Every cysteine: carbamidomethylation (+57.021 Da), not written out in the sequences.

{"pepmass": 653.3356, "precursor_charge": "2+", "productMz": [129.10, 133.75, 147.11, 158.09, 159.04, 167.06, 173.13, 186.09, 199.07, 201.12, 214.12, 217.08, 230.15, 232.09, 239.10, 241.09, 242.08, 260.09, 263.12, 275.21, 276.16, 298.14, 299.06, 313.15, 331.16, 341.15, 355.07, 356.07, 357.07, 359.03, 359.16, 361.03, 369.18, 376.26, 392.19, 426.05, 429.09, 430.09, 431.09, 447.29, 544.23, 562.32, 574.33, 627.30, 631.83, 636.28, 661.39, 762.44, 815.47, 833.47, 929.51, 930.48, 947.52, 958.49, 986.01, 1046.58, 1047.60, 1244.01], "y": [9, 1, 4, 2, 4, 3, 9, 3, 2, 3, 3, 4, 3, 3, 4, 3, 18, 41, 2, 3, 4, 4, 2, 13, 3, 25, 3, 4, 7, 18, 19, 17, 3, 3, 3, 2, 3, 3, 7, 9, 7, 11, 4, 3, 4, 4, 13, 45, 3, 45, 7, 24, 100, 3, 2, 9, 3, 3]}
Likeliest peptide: [Carbamyl]-DTVNATVDATKK
Posterior probability: 0.85
Other contenders: none of these (0.15)
Chemical formula: C53H92N16O22
Precursor mass error: -0.4 ppm
Matched intensity: 75%
From protein: Perilipin-4-like isoform X1 (LOC113502218, A0A7E5WFK9)
Protein's organism: Trichoplusia ni
Annotation: 129.10 y1-H2O | 147.11 y1 | 158.09 NA-CO internal | 159.04 b1 | 173.13 TV-CO internal | 186.09 NA internal | 201.12 TV internal | 214.12 VN internal | 230.15 TK internal | 232.09 a2 | 242.08 b2-H2O | 260.09 b2 | 275.21 y2 | 331.16 a3 | 341.15 b3-H2O | 359.16 b3 | 376.26 y3 | 447.29 y4 | 544.23 b5 | 562.32 y5 | 661.39 y6 | 762.44 y7 | 815.47 y8-H2O | 833.47 y8 | 929.51 y9-H2O | 930.48 y9-NH3 | 947.52 y9 | 1046.58 y10

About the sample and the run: Species listed for the study: Spodoptera frugiperda and Trichoplusia ni. Experimental condition: strain: High Five; material: cells; extract: tryptic peptides, high pH reversed-phase prefractionated; method: MaxQuant Andromeda peak list, HCD FTMS. Cleavage enzyme: trypsin. Fragments with a clear isotope pattern were recalculated as singly charged ions.